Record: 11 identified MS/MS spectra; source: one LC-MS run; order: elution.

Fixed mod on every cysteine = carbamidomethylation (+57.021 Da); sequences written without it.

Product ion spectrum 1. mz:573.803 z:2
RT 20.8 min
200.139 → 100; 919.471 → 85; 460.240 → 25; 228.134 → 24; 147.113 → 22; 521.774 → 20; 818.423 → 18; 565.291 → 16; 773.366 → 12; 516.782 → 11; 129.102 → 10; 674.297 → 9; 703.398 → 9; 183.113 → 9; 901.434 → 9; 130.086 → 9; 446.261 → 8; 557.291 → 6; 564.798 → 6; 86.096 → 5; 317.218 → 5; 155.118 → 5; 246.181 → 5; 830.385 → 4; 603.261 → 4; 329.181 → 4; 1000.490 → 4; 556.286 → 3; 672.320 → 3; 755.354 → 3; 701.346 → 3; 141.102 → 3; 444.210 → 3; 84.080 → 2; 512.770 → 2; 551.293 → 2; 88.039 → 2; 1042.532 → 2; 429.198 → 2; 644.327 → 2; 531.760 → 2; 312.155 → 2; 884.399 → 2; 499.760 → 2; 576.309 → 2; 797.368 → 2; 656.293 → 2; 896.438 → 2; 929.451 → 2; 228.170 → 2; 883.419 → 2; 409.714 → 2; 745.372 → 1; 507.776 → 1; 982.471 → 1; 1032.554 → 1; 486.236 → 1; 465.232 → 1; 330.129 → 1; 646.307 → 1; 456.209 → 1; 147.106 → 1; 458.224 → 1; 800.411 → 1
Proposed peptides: {"NITDKEEAVK": 0.99}
Molecular formula: C48H83N13O19; Neutral mass: 1145.591 Da; Order not shown by the fragments: K5-E6
Marked peaks:
  84.08 imm K-NH3
  86.10 imm L/I
  88.04 imm D
  129.10 y1-H2O
  130.09 y1-NH3
  147.11 y1
  200.14 a2
  228.13 b2
  228.17 y2-H2O
  246.18 y2
  312.16 b3-NH3
  317.22 y3
  329.18 b3
  330.13 int. EEA
  409.71 y7++
  429.20 int. EEAV
  444.21 b4
  446.26 y4
  458.22 int. KEEA
  460.24 y8++
  507.78 y9-H2O++
  516.78 y9++
  557.29 y5-H2O
  564.80 p-H2O++
  565.29 p-NH3++
  701.35 b6
  703.40 y6
  800.41 y7-H2O
  818.42 y7
  830.39 b7
  883.42 b8-H2O
  884.40 b8-NH3
  901.43 b8
  919.47 y8
  1000.49 b9
  1032.55 y9

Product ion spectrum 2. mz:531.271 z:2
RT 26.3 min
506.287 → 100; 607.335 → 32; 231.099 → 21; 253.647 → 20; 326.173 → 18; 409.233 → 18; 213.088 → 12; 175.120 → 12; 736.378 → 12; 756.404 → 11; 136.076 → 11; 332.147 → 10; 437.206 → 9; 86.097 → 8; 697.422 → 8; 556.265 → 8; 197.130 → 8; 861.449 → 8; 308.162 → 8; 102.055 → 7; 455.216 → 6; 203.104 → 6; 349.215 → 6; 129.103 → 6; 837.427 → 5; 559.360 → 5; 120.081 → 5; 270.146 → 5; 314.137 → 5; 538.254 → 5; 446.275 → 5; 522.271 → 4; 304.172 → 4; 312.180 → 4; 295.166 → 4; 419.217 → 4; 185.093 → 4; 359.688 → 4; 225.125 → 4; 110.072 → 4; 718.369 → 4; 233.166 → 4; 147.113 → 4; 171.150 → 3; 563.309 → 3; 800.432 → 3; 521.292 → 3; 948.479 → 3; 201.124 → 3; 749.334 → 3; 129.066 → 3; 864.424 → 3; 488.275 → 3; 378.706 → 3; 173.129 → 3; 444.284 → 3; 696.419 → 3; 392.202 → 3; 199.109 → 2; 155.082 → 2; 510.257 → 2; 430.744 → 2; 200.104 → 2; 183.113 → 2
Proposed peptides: {"[-17.0265]-QITETPPHR": 0.99}
Molecular formula: C46H72N14O15; Neutral mass: 1060.527 Da; Order not shown by the fragments: Q1-I2
Marked peaks:
  86.10 imm L/I
  102.06 imm E
  110.07 imm H
  175.12 y1
  197.13 a2
  199.11 int. TP
  203.10 int. TE-CO
  213.09 int. TE-H2O
  225.13 b2
  231.10 int. TE
  253.65 y4++
  295.17 y5-H2O++
  304.17 y5++
  308.16 b3-H2O
  312.18 y2
  314.14 int. TET-H2O
  326.17 b3
  332.15 int. TET
  359.69 y6-H2O++
  392.20 y3-NH3
  409.23 y3
  419.22 y7++
  437.21 b4-H2O
  455.22 b4
  488.28 y4-H2O
  506.29 y4
  522.27 p-H2O++
  538.25 b5-H2O
  556.27 b5
  607.34 y5
  718.37 y6-H2O
  736.38 y6
  837.43 y7
Probably mixed in: GAAYHIGTLR [z=2] - b2 129.07, b3 200.10, y4 446.28, y5 559.36, y6 696.42

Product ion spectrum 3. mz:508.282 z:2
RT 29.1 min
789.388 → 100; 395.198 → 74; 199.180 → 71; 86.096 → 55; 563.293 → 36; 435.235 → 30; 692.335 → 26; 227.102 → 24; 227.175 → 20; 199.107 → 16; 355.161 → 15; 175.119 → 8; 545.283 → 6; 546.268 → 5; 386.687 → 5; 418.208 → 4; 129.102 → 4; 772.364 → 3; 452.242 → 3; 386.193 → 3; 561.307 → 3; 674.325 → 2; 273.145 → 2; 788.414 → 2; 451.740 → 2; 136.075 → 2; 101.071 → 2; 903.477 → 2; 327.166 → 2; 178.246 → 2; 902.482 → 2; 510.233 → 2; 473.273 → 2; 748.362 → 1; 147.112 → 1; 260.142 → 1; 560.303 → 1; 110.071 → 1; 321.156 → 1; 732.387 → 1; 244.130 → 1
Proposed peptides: {"ILPEQPYR": 0.99}
Molecular formula: C47H74N12O13; Neutral mass: 1014.549 Da; Order not shown by the fragments: P6-Y7
Marked peaks:
  86.10 imm L/I
  101.07 imm Q
  136.08 imm Y
  175.12 y1
  199.11 int. PE-CO
  199.18 a2
  227.10 int. PE
  227.18 b2
  321.16 y2-NH3
  355.16 int. PEQ
  386.19 y6-H2O++
  386.69 y6-NH3++
  395.20 y6++
  418.21 y3-NH3
  435.24 y3
  451.74 y7++
  545.28 y4-H2O
  546.27 y4-NH3
  563.29 y4
  674.33 y5-H2O
  692.34 y5
  772.36 y6-NH3
  789.39 y6

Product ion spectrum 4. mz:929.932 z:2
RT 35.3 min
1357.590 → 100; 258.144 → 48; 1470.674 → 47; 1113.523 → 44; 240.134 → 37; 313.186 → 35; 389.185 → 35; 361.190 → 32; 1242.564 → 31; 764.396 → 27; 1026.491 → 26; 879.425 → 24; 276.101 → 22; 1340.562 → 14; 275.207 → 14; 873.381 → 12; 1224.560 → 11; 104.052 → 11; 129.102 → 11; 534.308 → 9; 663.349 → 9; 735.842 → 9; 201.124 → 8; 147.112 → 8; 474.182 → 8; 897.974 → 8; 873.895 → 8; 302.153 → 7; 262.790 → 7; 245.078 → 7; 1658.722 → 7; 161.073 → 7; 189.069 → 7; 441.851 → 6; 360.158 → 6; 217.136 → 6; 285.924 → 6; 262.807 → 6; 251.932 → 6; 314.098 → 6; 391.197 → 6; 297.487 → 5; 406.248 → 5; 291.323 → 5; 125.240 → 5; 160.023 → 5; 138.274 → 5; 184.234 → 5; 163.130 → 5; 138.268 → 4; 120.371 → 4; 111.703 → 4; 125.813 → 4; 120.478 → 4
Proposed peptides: {"ISGMIDESFDTEQMKK": 0.99}
Molecular formula: C78H127N19O29S2; Neutral mass: 1857.849 Da; Order not shown by the fragments: none
Marked peaks:
  104.05 imm M
  129.10 y1-H2O
  147.11 y1
  161.07 int. GM-CO
  189.07 int. GM
  201.12 b2
  240.13 b3-H2O
  245.08 int. DE
  258.14 b3
  275.21 y2
  276.10 int. SGM
  302.15 int. GMI
  360.16 int. MID
  361.19 a4
  389.19 b4
  406.25 y3
  474.18 int. DTEQ
  534.31 y4
  663.35 y5
  735.84 y12++
  764.40 y6
  873.38 y15++
  879.43 y7
  1026.49 y8
  1113.52 y9
  1224.56 y10-H2O
  1242.56 y10
  1340.56 y11-NH3
  1357.59 y11
  1470.67 y12

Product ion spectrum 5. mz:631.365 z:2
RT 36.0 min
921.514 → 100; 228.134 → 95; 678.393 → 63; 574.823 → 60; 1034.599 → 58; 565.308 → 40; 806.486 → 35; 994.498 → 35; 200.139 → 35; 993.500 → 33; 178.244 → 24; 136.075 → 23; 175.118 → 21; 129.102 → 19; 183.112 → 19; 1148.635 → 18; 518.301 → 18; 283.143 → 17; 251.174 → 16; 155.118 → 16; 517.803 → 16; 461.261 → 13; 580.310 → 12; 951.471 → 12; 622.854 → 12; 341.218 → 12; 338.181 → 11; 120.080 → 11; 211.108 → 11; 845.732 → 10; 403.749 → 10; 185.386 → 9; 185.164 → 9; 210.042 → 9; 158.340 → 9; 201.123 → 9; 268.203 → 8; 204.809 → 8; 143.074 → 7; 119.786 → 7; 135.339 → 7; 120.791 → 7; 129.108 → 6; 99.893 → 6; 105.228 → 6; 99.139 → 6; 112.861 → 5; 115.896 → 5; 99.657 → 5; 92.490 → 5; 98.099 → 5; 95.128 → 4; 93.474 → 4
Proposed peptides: {"INIDKLNLYR": 0.99}
Molecular formula: C57H96N16O16; Neutral mass: 1260.715 Da; Order not shown by the fragments: N7-L8
Marked peaks:
  136.08 imm Y
  175.12 y1
  200.14 a2
  211.11 b2-NH3
  228.13 b2
  338.18 y2
  341.22 b3
  403.75 y6++
  461.26 y7++
  517.80 y8++
  518.30 y8++ iso1
  565.31 y4
  574.82 y9++
  622.85 p-NH3++
  678.39 y5
  806.49 y6
  921.51 y7
  1034.60 y8
  1148.64 y9

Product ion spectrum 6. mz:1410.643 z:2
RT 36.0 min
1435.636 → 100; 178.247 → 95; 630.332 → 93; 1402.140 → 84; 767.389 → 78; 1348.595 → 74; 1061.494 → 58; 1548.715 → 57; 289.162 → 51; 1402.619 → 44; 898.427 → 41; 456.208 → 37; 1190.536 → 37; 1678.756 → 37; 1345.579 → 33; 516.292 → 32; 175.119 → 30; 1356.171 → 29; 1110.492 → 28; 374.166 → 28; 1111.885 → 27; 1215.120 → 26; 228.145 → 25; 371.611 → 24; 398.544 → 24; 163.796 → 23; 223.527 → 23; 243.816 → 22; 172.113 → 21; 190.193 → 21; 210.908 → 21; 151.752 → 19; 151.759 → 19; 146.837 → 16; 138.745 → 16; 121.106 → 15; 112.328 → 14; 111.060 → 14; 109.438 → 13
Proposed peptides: {"EVSSAQLANNEELSGTEYMHNNNLR": 0.90}
Molecular formula: C115H182N36O45S; Neutral mass: 2819.271 Da; Order not shown by the fragments: E1-E12, G15-T16, N22-L24
Marked peaks:
  175.12 y1
  374.17 int. SSAQ
  456.21 b5-H2O
  516.29 y4
  630.33 y5
  767.39 y6
  898.43 y7
  1061.49 y8
  1190.54 y9
  1348.60 y11
  1402.14 p-NH3++
  1435.64 y12
  1548.72 y13

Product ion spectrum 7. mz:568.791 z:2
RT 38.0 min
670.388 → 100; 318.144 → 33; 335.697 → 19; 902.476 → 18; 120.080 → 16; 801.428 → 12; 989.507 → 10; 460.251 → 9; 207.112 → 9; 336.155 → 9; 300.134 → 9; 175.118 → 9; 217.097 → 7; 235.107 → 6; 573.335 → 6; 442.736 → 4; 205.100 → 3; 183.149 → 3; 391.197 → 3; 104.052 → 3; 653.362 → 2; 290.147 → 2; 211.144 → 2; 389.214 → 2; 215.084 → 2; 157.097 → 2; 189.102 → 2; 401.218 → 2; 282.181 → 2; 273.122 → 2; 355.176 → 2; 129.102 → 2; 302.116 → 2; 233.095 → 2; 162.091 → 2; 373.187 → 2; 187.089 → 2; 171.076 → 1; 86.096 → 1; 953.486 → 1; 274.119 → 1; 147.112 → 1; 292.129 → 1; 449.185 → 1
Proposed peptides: {"FSTMPIAVDR": 0.99}
Molecular formula: C50H81N13O15S; Neutral mass: 1135.567 Da; Order not shown by the fragments: none
Marked peaks:
  86.10 imm L/I
  104.05 imm M
  120.08 imm F
  175.12 y1
  183.15 int. PI-CO
  205.10 int. TM-CO
  207.11 a2
  211.14 int. PI
  215.08 int. TM-H2O
  217.10 b2-H2O
  233.10 int. TM
  235.11 b2
  273.12 y2-NH3
  282.18 int. PIA
  290.15 y2
  318.14 b3-H2O
  335.70 y6++
  336.16 b3
  389.21 y3
  401.22 y7++
  442.74 y8-H2O++
  449.19 b4-H2O
  460.25 y4
  573.34 y5
  653.36 y6-NH3
  670.39 y6
  801.43 y7
  902.48 y8
  989.51 y9

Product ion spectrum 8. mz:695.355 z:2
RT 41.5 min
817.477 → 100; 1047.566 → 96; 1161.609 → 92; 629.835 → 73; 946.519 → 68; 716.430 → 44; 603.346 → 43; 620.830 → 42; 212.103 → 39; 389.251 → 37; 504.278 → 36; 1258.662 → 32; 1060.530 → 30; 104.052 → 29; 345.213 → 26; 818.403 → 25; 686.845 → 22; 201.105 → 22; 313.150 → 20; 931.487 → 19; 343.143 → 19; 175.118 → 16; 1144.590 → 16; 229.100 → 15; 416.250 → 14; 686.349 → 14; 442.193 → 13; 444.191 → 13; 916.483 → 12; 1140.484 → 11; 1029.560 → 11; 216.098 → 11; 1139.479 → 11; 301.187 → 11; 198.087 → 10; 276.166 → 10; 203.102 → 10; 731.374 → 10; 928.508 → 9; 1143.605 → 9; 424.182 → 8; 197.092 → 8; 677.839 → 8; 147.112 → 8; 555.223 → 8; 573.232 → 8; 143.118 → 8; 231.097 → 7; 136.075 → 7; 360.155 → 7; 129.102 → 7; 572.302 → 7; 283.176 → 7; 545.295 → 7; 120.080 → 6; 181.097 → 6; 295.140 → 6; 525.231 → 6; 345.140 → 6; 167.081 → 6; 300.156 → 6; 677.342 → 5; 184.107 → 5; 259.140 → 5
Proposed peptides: {"MPNTETLVDITR": 0.99}
Molecular formula: C58H100N16O21S; Neutral mass: 1388.695 Da; Order not shown by the fragments: none
Marked peaks:
  104.05 imm M
  175.12 y1
  184.11 int. PN-CO
  201.11 a2
  203.10 int. TE-CO
  212.10 int. PN
  229.10 b2
  231.10 int. TE
  259.14 y2-NH3
  276.17 y2
  295.14 int. PNT-H2O
  313.15 int. PNT
  343.14 b3
  345.14 int. NTE
  389.25 y3
  442.19 int. PNTE
  444.19 b4
  504.28 y4
  555.22 b5-H2O
  572.30 y10-H2O++
  573.23 b5
  603.35 y5
  620.83 y11-H2O++
  629.84 y11++
  686.35 p-H2O++
  686.85 p-NH3++
  716.43 y6
  817.48 y7
  928.51 y8-H2O
  946.52 y8
  1029.56 y9-H2O
  1047.57 y9
  1143.61 y10-H2O
  1144.59 y10-NH3
  1161.61 y10
  1258.66 y11
Probably mixed in: GTGIELSWEAPTK [z=2] - y1 147.11, b3 216.10, y3 345.21, y4 416.25, y5 545.30, y6 731.37, y7 818.40, y8 931.49, y9 1060.53

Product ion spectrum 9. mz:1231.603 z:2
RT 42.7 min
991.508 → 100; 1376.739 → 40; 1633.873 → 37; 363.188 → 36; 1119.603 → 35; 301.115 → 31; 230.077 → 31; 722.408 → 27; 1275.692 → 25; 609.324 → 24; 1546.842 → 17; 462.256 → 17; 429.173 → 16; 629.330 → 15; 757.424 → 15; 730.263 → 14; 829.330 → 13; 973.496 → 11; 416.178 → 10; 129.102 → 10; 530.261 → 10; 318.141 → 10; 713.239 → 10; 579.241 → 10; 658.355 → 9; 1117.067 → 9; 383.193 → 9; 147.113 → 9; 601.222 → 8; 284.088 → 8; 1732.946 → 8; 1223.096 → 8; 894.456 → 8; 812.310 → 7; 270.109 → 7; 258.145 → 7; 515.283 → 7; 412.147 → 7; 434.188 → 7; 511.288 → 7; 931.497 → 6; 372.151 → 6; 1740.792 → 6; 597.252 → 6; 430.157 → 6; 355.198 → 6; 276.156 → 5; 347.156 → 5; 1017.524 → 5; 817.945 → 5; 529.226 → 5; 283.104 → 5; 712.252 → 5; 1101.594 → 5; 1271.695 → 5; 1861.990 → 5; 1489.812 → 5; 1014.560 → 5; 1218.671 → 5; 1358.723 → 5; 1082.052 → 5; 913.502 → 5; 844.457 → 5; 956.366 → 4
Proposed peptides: {"NDAQGDEVSGITGVKPGDIFVSEK": 0.99}
Molecular formula: C105H168N28O40; Neutral mass: 2461.191 Da; Order not shown by the fragments: N1-D2, G5-D6, G17-D18
Marked peaks:
  129.10 y1-H2O
  147.11 y1
  230.08 b2
  258.15 y2-H2O
  270.11 int. PGD
  276.16 y2
  283.10 b3-H2O
  284.09 b3-NH3
  301.12 b3
  363.19 y3
  372.15 int. DAQG
  383.19 int. PGDI
  412.15 b4-NH3
  429.17 b4
  430.16 int. QGDE
  462.26 y4
  530.26 int. PGDIF
  601.22 b6
  609.32 y5
  629.33 int. PGDIFV
  712.25 b7-H2O
  713.24 b7-NH3
  722.41 y6
  730.26 b7
  812.31 b8-NH3
  829.33 b8
  894.46 y8
  931.50 y18++
  956.37 b10-NH3
  973.50 y9-H2O
  991.51 y9
  1017.52 y20++
  1101.59 y10-H2O
  1117.07 y22++
  1119.60 y10
  1218.67 y11
  1223.10 p-NH3++
  1275.69 y12
  1358.72 y13-H2O
  1376.74 y13
  1489.81 y14
  1546.84 y15
  1633.87 y16
  1732.95 y17
  1740.79 b18
  1861.99 y18

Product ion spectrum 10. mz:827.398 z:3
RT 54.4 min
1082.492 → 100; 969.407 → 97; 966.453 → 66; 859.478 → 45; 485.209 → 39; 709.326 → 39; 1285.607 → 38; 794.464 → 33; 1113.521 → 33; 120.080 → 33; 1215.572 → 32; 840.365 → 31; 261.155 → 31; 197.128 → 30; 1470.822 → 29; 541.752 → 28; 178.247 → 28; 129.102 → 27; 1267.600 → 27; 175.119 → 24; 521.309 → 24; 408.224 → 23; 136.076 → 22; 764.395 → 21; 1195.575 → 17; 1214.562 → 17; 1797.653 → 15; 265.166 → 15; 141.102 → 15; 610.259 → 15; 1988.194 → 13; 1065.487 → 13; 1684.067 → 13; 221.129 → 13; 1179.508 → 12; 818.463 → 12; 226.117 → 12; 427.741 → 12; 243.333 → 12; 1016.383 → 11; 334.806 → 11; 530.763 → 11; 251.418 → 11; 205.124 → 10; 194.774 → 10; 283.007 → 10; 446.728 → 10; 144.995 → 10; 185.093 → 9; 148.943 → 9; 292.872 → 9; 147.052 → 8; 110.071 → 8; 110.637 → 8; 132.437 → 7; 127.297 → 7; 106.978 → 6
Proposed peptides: {"ESHQQVMELIATFSDNELFNK": 0.99}
Molecular formula: C108H166N28O37S; Neutral mass: 2479.172 Da; Order not shown by the fragments: E1-Q5, S14-D15, N16-E17, N20-K21
Marked peaks:
  110.07 imm H
  120.08 imm F
  129.10 y1-H2O
  261.16 y2
  408.22 y3
  485.21 b8++
  521.31 y4
  541.75 b9++
  610.26 b5
  709.33 b6
  764.40 y6
  840.37 b7
  966.45 y8
  969.41 b8
  1082.49 b9
  1113.52 y9
  1195.58 b10
  1214.56 y10
  1267.60 y11-H2O
  1285.61 y11

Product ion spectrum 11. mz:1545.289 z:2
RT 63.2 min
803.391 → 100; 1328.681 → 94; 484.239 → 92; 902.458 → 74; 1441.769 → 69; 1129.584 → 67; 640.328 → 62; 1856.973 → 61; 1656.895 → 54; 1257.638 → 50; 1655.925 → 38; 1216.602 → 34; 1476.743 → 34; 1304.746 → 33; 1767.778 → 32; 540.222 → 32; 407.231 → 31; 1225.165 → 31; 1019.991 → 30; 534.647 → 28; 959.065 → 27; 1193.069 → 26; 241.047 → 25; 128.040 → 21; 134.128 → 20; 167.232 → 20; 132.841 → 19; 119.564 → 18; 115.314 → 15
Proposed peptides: {"LSQSQSGGAFSAIAETILAQGGIVYGVSYSK": 0.90}
Molecular formula: C137H217N35O46; Neutral mass: 3088.563 Da; Order not shown by the fragments: L1-I17, G21-I23, G26-V27, S28-K31
Marked peaks:
  484.24 y4
  640.33 y6
  803.39 y7
  902.46 y8
  1129.58 y11
  1216.60 b13-H2O
  1257.64 y12
  1328.68 y13
  1441.77 y14

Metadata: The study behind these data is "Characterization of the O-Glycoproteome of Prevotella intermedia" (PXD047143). Sample: Prevotella intermedia ATCC 25611 = DSM 20706. Sample conditions: strain: ATCC 25611. The sample was digested using trypsin. Spectra were acquired on Orbitrap Fusion Lumos.